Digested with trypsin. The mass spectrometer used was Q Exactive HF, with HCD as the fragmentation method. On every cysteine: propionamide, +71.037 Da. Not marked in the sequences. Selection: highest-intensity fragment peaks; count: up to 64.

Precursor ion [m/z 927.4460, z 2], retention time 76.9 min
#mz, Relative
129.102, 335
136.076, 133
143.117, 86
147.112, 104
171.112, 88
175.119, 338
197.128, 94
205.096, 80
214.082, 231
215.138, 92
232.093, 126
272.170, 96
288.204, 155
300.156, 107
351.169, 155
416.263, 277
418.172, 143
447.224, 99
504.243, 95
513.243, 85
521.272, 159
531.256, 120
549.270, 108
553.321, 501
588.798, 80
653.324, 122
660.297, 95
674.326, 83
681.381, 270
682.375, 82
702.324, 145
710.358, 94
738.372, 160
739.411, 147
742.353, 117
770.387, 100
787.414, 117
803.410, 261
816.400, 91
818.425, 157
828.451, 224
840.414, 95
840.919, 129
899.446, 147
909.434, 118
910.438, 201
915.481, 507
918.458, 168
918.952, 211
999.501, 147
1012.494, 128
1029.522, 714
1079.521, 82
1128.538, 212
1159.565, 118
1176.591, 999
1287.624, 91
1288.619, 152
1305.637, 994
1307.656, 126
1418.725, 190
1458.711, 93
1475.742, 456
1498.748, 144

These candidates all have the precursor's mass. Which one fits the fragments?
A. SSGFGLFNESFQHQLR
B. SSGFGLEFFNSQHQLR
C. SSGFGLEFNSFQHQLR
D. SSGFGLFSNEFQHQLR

Which one? C, SSGFGLEFNSFQHQLR. Match counts for b and y ions: 15 for A, 16 for B, 18 for C and 14 for D.

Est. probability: 99%
Labelled peaks:
mz,ion
143.117,int GL-CO
171.112,int GL
175.119,y1
205.096,int GF
214.082,b3-H2O
232.093,b3
288.204,y2
300.156,int GLE
416.263,y3
418.172,b5-H2O
447.224,int FGLE
504.243,int LEFN
521.272,a6
531.256,b6-H2O
549.270,b6
553.321,y4
588.798,y9²⁺
653.324,y10²⁺
660.297,b7-H2O
681.381,y5
738.372,y12²⁺
828.451,y6
840.414,y14²⁺
840.919,y14²⁺ iso1
915.481,y7
1012.494,y8-NH3
1029.522,y8
1159.565,y9-NH3
1176.591,y9
1287.624,y10-H2O
1288.619,y10-NH3
1305.637,y10
1418.725,y11
1458.711,y12-NH3
1475.742,y12